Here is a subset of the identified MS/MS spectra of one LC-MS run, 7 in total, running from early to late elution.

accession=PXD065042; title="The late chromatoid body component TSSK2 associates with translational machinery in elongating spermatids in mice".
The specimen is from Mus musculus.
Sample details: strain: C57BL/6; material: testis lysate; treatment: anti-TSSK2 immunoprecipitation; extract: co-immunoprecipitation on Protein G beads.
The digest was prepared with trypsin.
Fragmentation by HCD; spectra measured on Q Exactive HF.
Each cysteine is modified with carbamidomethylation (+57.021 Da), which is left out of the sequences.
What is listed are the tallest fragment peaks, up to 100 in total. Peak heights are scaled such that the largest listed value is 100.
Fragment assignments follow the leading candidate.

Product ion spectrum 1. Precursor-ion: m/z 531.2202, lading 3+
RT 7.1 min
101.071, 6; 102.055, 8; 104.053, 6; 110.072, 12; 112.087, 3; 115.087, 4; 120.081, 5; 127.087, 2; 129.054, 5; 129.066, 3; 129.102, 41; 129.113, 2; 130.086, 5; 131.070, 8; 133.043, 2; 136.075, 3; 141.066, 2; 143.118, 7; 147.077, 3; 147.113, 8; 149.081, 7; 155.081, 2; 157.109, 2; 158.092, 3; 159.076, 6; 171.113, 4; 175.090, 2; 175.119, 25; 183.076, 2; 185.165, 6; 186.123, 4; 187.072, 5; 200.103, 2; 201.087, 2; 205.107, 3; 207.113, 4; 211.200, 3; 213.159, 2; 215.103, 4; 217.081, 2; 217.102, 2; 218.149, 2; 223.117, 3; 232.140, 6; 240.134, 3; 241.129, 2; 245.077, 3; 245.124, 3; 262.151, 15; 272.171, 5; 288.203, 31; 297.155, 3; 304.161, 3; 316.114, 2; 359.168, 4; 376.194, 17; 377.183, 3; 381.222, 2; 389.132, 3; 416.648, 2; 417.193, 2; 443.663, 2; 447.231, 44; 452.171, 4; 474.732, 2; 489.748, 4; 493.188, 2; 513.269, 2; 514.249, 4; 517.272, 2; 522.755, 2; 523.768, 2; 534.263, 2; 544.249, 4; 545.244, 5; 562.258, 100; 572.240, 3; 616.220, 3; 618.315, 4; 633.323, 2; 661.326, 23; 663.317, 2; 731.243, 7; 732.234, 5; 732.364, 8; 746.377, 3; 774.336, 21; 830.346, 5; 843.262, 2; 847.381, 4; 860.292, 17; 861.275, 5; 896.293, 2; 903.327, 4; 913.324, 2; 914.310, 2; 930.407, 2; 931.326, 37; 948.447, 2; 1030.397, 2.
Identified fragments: 175.119 = y1, 288.203 = y2, 732.364 = y6, 847.381 = y7, 616.220 = b5, 860.292 = b7, 157.109 = y1-H2O, 158.092 = y1-NH3, 830.346 = y7-NH3, 452.171 = b4-NH3, 843.262 = b7-NH3, 101.071 = Q immonium, 102.055 = E immonium, 104.053 = M immonium, 112.087 = R-NH3 immonium, 129.113 = R immonium
Interpretation: [Gln->pyro-Glu]-QEIDM[Oxidation]EDEEADLR [0.90]

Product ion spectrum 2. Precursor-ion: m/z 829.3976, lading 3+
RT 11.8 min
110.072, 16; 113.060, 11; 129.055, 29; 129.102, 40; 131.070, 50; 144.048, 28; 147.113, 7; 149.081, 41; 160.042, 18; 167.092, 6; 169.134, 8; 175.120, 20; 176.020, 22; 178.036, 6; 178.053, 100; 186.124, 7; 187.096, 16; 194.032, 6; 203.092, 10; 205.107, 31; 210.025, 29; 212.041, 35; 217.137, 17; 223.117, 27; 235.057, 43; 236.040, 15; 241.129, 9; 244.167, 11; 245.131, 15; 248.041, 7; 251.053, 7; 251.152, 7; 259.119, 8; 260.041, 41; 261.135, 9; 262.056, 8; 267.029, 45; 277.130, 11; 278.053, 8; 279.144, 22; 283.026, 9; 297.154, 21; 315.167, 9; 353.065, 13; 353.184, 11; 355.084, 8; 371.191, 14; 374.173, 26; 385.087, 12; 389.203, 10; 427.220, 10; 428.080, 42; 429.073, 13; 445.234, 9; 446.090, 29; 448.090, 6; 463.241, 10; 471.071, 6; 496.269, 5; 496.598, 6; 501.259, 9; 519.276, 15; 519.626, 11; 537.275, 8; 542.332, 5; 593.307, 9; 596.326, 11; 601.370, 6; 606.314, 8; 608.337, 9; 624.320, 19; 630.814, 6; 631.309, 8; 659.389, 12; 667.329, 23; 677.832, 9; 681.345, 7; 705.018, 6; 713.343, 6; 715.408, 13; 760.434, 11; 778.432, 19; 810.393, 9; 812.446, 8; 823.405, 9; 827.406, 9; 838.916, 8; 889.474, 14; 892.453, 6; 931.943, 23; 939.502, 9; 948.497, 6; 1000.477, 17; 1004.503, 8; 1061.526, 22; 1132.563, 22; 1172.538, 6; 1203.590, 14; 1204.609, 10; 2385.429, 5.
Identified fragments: 175.120 = y1, 659.389 = y6, 760.434 = y7, 889.474 = y8, 445.234 = y8^2, 1004.503 = y9, 1061.526 = y10, 1132.563 = y11, 1203.590 = y12, 838.916 = y18^2, 931.943 = y20^2, 1000.477 = y21^2, 705.018 = y22^3, 245.131 = b2, 374.173 = b3, 624.320 = b5, 681.345 = b6, 810.393 = b7, 677.832 = b14^2, 713.343 = b15^2, 593.307 = y12-H2O^2, 606.314 = b5-H2O, 217.137 = a2, 596.326 = a5, 823.405 = parent-H2O^3, 110.072 = H immonium
Interpretation: LMELHGEGGSSGKAAGDETGAKVER [0.90]

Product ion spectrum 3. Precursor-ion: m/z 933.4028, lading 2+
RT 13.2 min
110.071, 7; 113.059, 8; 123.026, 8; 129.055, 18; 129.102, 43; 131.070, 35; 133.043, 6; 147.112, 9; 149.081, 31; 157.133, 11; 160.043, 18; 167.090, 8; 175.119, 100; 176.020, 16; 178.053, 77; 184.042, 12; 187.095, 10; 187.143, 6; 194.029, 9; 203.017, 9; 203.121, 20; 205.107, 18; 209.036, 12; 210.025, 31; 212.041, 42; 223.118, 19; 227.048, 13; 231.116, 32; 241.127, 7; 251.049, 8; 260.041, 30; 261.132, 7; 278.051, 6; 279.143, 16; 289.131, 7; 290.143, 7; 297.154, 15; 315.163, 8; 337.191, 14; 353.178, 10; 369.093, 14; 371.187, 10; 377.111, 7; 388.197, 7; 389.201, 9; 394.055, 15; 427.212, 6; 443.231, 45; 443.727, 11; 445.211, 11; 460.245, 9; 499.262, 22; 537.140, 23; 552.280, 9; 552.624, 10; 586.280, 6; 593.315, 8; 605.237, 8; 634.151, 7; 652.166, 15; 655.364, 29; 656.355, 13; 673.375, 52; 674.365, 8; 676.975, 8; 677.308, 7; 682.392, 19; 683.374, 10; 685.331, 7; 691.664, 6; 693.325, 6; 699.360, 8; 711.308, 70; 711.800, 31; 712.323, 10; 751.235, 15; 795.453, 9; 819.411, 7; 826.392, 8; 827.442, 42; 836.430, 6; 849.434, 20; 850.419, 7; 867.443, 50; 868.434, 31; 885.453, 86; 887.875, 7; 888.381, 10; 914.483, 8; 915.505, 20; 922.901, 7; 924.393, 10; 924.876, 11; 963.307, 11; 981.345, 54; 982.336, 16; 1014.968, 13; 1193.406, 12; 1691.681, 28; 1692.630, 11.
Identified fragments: 175.119 = y1, 290.143 = y2, 673.375 = y6, 885.453 = y8, 443.231 = y8^2, 231.116 = b2, 445.211 = b4, 605.237 = b5, 981.345 = b8, 1691.681 = b15, 655.364 = y6-H2O, 656.355 = y6-NH3, 867.443 = y8-H2O, 868.434 = y8-NH3, 203.121 = a2, 924.393 = parent-H2O^2, 924.876 = parent-NH3^2, 377.111 = internal CTD, 537.140 = internal DCCT, 133.043 = C(cam) immonium
Interpretation: MVVDCCTDPDGRAVDR [0.99]

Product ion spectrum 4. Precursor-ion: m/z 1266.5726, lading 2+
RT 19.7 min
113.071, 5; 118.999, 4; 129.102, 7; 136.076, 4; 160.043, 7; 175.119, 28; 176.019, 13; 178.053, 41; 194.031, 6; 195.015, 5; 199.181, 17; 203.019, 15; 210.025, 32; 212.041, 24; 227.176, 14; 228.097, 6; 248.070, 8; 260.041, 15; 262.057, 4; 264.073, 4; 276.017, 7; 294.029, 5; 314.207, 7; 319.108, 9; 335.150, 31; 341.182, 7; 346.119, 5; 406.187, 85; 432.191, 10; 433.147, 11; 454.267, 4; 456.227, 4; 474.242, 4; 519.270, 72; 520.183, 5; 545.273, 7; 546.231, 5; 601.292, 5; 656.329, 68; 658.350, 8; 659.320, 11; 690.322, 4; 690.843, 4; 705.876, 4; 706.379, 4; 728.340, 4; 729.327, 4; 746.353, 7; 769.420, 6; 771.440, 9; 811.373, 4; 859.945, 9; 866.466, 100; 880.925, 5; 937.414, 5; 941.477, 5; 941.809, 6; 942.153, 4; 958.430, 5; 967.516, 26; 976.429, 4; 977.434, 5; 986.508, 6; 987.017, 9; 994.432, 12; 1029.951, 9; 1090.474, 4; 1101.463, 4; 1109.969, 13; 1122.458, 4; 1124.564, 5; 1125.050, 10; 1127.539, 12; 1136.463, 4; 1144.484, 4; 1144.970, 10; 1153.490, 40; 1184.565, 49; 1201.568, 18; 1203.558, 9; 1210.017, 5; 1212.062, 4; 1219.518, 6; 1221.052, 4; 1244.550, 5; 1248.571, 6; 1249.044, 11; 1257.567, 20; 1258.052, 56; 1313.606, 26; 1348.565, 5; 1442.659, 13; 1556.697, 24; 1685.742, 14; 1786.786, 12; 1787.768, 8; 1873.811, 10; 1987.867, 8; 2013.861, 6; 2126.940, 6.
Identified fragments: 175.119 = y1, 335.150 = y2, 406.187 = y3, 519.270 = y4, 656.329 = y5, 769.420 = y6, 866.466 = y7, 967.516 = y8, 1127.539 = y9, 1184.565 = y10, 1313.606 = y11, 1442.659 = y12, 1556.697 = y13, 1685.742 = y14, 1786.786 = y15, 1873.811 = y16, 937.414 = y16^2, 1987.867 = y17, 994.432 = y17^2, 1029.951 = y18^2, 1109.969 = y19^2, 1153.490 = y20^2, 1210.017 = y21^2, 227.176 = b2, 314.207 = b3, 474.242 = b4, 545.273 = b5, 659.320 = b6, 746.353 = b7, 976.429 = b9, 1090.474 = b10, 1219.518 = b11, 1348.565 = b12, 2013.861 = b18, 2126.940 = b19, 1101.463 = y19-NH3^2, 1144.484 = y20-H2O^2, 1144.970 = y20-NH3^2, 456.227 = b4-H2O, 728.340 = b7-H2O, 729.327 = b7-NH3, 958.430 = b9-H2O, 199.181 = a2, 1257.567 = parent-H2O^2, 1258.052 = parent-NH3^2, 248.070 = internal SC, 319.108 = internal SCA, 346.119 = internal CAN, 432.191 = internal ISCA, 433.147 = internal SCAN
Interpretation: IISCANSTENEEGCTPLHLACR [0.99]

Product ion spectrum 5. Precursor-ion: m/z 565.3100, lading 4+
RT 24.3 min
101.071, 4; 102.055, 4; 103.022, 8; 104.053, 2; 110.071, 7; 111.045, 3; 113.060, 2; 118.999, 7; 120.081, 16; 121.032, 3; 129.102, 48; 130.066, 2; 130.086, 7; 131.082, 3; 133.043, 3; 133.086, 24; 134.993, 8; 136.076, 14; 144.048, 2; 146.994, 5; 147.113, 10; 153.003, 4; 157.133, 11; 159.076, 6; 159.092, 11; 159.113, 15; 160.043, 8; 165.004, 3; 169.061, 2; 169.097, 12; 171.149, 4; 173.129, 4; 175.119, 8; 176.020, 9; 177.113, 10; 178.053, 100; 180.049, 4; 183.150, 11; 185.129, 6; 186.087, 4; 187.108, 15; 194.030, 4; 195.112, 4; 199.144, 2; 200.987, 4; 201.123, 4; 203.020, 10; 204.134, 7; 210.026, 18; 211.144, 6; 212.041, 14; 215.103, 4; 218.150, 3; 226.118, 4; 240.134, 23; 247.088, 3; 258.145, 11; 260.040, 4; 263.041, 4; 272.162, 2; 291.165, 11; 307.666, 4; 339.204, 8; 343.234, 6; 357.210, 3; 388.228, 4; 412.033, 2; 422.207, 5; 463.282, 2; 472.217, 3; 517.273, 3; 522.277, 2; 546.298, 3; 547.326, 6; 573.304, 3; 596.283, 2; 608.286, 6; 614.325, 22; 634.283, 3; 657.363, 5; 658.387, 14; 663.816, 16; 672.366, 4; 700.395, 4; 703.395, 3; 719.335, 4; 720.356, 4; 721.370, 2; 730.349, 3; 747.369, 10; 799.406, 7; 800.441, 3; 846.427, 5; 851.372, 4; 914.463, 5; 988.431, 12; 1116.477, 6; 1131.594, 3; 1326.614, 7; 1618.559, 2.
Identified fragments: 175.119 = y1, 388.228 = y3, 517.273 = y4, 614.325 = y5, 307.666 = y5^2, 914.463 = y8, 657.363 = y12^2, 357.210 = b3, 747.369 = b6, 846.427 = b7, 339.204 = b3-H2O, 730.349 = b6-NH3, 201.123 = a2, 102.055 = E immonium, 120.081 = F immonium
Interpretation: LDKFNEVVSALKDGKPEVNR [0.90]

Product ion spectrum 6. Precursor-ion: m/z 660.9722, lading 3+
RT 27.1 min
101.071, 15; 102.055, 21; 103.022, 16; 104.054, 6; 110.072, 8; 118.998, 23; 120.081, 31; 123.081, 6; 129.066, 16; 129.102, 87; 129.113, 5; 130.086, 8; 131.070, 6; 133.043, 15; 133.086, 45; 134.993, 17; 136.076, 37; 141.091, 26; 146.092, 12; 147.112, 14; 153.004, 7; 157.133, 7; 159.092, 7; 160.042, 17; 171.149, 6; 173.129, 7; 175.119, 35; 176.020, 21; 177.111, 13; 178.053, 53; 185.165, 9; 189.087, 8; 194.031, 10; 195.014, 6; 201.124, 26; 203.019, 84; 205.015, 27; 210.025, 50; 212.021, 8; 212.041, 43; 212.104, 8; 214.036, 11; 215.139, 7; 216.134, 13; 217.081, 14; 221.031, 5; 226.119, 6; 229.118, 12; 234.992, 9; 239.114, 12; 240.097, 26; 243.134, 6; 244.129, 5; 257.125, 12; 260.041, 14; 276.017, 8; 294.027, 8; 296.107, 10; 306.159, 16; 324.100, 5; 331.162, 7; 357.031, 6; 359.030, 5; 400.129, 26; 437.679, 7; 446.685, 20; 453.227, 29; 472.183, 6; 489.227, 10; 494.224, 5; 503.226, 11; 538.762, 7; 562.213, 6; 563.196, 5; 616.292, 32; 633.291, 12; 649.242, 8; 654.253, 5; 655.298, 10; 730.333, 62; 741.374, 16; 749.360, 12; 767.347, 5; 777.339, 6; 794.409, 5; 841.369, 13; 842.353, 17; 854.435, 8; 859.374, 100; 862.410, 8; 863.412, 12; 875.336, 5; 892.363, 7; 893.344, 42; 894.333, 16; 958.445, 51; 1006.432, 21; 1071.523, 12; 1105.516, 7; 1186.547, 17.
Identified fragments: 175.119 = y1, 306.159 = y2, 453.227 = y3, 616.292 = y4, 730.333 = y5, 859.374 = y6, 958.445 = y7, 1071.523 = y8, 1186.547 = y9, 257.125 = b2, 841.369 = y6-H2O, 842.353 = y6-NH3, 239.114 = b2-H2O, 240.097 = b2-NH3, 400.129 = b3-NH3, 562.213 = b4-H2O, 563.196 = b4-NH3, 649.242 = b5-H2O, 777.339 = b6-H2O, 892.363 = b7-H2O, 893.344 = b7-NH3, 446.685 = b7-H2O^2, 1006.432 = b8-NH3, 503.226 = b8-H2O^2, 101.071 = a1, 655.298 = parent-NH3^3, 201.124 = internal DI-CO, 216.134 = internal SK, 229.118 = internal DI, 244.129 = internal KD, 296.107 = internal CY-CO, 324.100 = internal CY, 331.162 = internal SKD, 494.224 = internal YSKD, 102.055 = E immonium, 104.054 = M immonium, 120.081 = F immonium, 129.113 = R immonium, 133.043 = C(cam) immonium, 136.076 = Y immonium
Interpretation: QQCYSKDIVENYFMR [0.99]

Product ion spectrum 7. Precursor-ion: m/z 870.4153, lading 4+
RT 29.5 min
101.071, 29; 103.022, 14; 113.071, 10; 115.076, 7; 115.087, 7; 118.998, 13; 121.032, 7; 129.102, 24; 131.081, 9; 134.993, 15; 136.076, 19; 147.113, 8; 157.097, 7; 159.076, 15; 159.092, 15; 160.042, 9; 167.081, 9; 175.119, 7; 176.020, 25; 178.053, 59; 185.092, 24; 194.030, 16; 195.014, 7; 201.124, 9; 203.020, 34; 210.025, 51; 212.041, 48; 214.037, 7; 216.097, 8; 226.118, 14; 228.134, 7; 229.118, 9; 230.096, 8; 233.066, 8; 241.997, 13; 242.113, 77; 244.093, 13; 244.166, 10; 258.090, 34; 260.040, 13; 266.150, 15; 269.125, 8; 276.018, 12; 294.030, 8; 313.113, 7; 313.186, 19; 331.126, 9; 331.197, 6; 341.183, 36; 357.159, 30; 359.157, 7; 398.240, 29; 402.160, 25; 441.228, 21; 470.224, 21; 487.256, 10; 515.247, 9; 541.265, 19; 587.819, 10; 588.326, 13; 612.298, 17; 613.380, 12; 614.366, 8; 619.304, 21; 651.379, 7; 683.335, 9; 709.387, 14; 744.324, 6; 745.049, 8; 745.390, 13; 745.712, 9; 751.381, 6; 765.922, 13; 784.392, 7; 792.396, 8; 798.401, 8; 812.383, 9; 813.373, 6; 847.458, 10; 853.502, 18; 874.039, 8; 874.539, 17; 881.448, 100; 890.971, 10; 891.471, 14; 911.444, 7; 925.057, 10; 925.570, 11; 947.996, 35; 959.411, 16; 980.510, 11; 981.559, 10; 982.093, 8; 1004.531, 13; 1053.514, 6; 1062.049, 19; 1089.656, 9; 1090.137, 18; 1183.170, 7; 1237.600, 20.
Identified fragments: 147.113 = y1, 244.166 = y2, 398.240 = y4, 784.392 = y9, 881.448 = y10, 441.228 = y10^2, 980.510 = y11, 1237.600 = y13, 619.304 = y13^2, 185.092 = b2, 242.113 = b3, 341.183 = b4, 470.224 = b5, 541.265 = b6, 612.298 = b7, 683.335 = b8, 812.383 = b9, 911.444 = b10, 1053.514 = b12, 129.102 = y1-H2O, 167.081 = b2-H2O, 157.097 = a2, 313.186 = a4, 216.097 = internal SGA, 226.118 = internal GAP, 228.134 = internal AGV, 357.159 = internal PCV, 744.324 = internal PKMEEE
Interpretation: [Acetyl]-AAGVEAAAEVAATEPKMEEESGAPCVPSGNGAPGPK [0.90]